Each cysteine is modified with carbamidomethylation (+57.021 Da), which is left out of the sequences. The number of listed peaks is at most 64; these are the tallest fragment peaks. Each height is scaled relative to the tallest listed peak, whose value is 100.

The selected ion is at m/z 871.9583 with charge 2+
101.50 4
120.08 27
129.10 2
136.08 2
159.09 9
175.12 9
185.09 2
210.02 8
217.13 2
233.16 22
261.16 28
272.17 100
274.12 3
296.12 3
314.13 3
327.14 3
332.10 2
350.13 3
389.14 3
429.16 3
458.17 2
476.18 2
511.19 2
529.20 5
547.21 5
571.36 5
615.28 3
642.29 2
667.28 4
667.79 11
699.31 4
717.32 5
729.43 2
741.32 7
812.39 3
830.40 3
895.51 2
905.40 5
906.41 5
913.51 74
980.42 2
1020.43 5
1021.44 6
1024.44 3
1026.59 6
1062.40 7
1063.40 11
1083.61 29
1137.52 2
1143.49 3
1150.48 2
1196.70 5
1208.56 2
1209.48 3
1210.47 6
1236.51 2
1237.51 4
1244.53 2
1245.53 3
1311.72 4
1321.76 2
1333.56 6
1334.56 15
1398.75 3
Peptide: ASWSDIGLPSGTPVTVR (confidence 0.99)
Chemical formula: C77H123N21O25; Precursor mass error: +1.2 ppm; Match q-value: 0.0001; Neutral mass: 1741.902 Da; Order not fixed by the main ion series: A1-W3, P9-S10, G11-T12, P13-V16
Interpreted peaks: 159.09: imm. W | 175.12: y_1 | 327.14: b_3-H2O | 389.14: int WSD | 476.18: int SWSD | 529.20: b_5-H2O | 547.21: b_5 | 571.36: y_5 | 642.29: b_6-H2O | 699.31: b_7-H2O | 717.32: b_7 | 729.43: y_7 | 812.39: b_8-H2O | 830.40: b_8 | 913.51: y_9 | 1026.59: y_10 | 1083.61: y_11 | 1196.70: y_12 | 1311.72: y_13 | 1398.75: y_14

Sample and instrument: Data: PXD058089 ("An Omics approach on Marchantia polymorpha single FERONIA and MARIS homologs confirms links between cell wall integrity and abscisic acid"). Organism: Marchantia polymorpha. Experimental condition: run type: fraction series; material: thallus with rhizoids; pooled conditions: Tak-1, Tak-2, Mpfer-1, Mpmri-1; extract: strong cation exchange fractionation; fraction: SCX fraction 7. For digestion, trypsin was used. Mass spectrometer: Q Exactive Plus. Fragmentation method: HCD.